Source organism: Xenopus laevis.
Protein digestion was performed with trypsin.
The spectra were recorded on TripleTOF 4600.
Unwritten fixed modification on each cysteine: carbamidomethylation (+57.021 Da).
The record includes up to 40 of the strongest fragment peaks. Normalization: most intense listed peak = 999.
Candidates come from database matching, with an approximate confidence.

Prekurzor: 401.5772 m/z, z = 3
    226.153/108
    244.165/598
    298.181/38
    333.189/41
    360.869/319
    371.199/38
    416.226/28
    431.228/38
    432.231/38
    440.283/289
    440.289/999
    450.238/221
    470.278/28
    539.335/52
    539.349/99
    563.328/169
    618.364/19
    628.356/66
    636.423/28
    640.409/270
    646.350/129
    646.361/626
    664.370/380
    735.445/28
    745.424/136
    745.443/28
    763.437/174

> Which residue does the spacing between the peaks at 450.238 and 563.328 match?
The residue matching the gap of 113.090 is leucine or isoleucine (L/I), residue mass 113.084.

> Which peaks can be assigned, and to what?
y2 +PK: 244.17
y4 +PV: 440.29
y5 +V: 539.35
y6 +T: 640.41
b4: 450.24
b5 +I: 563.33
b6 +T: 664.37
b7 +V: 763.44
b4-H2O: 432.23
b6-H2O: 646.36
b7-H2O: 745.42
a7: 735.45

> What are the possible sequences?
KFSSITVPVPK
Confidence: confident, 99%

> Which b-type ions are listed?
b4, b5, b6 and b7.

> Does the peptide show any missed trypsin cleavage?
1 left uncut: after K1.